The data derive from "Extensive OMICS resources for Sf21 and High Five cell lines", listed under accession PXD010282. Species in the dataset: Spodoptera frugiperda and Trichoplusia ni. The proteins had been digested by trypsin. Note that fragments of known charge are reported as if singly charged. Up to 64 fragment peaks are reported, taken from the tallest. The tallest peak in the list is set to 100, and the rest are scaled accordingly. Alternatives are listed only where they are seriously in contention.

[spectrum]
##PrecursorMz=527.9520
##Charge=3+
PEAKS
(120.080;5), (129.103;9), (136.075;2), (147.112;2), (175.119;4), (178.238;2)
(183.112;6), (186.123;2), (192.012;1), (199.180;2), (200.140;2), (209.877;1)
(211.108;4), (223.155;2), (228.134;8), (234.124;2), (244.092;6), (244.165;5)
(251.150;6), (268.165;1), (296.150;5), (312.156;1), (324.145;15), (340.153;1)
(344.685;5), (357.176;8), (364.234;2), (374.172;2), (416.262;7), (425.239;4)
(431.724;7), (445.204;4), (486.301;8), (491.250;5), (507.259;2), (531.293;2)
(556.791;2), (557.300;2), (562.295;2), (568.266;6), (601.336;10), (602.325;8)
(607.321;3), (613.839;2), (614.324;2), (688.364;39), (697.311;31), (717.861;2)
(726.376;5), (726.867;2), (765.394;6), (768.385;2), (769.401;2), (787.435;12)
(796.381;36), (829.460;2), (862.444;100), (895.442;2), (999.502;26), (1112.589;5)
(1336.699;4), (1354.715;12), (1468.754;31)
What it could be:
* LNEILHPYADIQR	0.50
* LNEILHPYADLQR	0.50
Neutral mass: 1580.834 Da
Fragment assignments (top candidate): {"y1": 175.12, "y3": 416.26, "y4": 531.29, "y5": 602.33, "y6": 765.39, "y7": 862.44, "y7²⁺": 431.72, "y8": 999.50, "y9": 1112.59, "y9²⁺": 556.79, "y11": 1354.72, "y12": 1468.75, "b2": 228.13, "b3": 357.18, "y8-H2O²⁺": 491.25, "y11-H2O": 1336.70, "y12-NH3²⁺": 726.38, "b2-NH3": 211.11, "b3-NH3": 340.15, "a2": 200.14, "int(LH-CO)": 223.16, "int(NE)": 244.09, "int(LH)": 251.15, "int(ILH)": 364.23, "imm Y": 136.08}